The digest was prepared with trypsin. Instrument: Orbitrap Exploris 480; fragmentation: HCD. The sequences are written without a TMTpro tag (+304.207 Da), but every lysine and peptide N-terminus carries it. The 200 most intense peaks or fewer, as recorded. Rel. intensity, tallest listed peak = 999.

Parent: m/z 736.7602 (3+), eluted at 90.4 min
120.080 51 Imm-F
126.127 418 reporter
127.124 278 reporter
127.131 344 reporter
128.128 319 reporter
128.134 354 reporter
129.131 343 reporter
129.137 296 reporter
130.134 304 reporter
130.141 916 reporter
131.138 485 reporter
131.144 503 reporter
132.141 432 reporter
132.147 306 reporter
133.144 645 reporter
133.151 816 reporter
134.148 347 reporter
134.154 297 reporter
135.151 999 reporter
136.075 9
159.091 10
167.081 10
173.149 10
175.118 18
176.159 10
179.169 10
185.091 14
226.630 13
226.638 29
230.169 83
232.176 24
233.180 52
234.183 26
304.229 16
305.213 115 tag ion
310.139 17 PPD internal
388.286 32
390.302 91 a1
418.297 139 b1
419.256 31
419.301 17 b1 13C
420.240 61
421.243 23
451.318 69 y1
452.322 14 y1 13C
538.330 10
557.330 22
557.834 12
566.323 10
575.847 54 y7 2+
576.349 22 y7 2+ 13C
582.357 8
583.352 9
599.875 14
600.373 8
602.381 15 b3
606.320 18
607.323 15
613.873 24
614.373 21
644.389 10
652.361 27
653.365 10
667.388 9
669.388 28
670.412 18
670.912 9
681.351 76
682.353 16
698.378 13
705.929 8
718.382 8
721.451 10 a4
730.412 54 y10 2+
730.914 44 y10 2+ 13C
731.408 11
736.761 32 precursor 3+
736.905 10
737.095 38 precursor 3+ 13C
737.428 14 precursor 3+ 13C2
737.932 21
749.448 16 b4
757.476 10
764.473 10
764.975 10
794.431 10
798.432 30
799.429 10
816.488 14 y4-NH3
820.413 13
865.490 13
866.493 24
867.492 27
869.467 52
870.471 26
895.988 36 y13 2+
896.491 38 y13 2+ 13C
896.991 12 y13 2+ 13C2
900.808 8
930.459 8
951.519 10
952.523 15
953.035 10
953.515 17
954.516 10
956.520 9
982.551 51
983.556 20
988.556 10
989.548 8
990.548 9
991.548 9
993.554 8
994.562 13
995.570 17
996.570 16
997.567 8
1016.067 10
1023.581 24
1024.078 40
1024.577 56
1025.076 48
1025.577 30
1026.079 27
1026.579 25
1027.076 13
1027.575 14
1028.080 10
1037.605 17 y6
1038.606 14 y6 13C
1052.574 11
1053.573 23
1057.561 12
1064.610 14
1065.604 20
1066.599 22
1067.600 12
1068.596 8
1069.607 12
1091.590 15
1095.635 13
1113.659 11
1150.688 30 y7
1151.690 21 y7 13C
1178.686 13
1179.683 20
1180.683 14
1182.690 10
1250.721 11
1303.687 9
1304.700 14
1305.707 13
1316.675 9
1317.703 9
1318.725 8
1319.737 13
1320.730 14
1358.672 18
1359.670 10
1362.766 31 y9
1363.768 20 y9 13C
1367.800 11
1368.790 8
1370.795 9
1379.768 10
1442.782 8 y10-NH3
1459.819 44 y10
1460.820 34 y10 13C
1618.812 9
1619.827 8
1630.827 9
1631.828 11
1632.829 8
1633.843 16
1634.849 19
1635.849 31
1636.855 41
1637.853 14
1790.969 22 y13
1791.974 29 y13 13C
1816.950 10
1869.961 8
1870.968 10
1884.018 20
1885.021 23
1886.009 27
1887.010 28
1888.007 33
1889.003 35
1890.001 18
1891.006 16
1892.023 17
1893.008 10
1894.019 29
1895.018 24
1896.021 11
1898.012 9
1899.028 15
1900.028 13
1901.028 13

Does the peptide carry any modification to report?
None to report.

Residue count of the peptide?
The peptide has 14 residues.

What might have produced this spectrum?
1. IPSFPPDLGFPERK (confidence 99%)

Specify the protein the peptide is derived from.
NADH dehydrogenase [ubiquinone] 1 beta subcomplex subunit 7 (Ndufb7, Q9CR61), residues 22 to 35.

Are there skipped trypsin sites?
Yes, 1: after R13.

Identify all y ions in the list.
y1, y6, y7, y9, y10 and y13.

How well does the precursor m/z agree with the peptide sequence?
Since the calculated m/z is 736.7606, the error works out to -0.5 ppm.